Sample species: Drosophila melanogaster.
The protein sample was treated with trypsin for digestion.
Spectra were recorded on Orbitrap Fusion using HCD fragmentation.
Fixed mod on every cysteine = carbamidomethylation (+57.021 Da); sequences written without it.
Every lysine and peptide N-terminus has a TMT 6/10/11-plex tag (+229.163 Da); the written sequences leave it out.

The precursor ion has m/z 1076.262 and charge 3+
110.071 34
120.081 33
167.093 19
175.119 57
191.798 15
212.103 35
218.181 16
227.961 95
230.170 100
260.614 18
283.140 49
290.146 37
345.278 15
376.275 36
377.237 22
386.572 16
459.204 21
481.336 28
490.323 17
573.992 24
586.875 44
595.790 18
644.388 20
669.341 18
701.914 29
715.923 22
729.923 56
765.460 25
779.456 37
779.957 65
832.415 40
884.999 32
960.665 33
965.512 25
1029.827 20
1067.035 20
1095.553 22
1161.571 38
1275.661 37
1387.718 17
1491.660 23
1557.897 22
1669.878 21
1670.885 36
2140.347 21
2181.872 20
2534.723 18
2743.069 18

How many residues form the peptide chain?
Number of residues: 25.

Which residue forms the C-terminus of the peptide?
R, that is, arginine.

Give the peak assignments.
175.119 → y1 +R
290.146 → y2 +D
832.415 → y7
1161.571 → y10 +TLD
1669.878 → y15
377.237 → b1 +F
490.323 → b2 +I
960.665 → b4 +LK
586.875 → b6^2 +PD
644.388 → b7^2 +D
729.923 → b9^2 +NG
1557.897 → b10 +V
779.456 → b10^2
884.999 → b12^2 +PN
283.140 → int PNA
120.081 → imm(F)
230.170 → intact tag
779.957 → b10^2+i
1670.885 → y15+i

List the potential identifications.
* FILKPDDNGVPNAILTLDNVTLDDR (prob. 0.99)

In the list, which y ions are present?
y1, y2, y7, y10 and y15.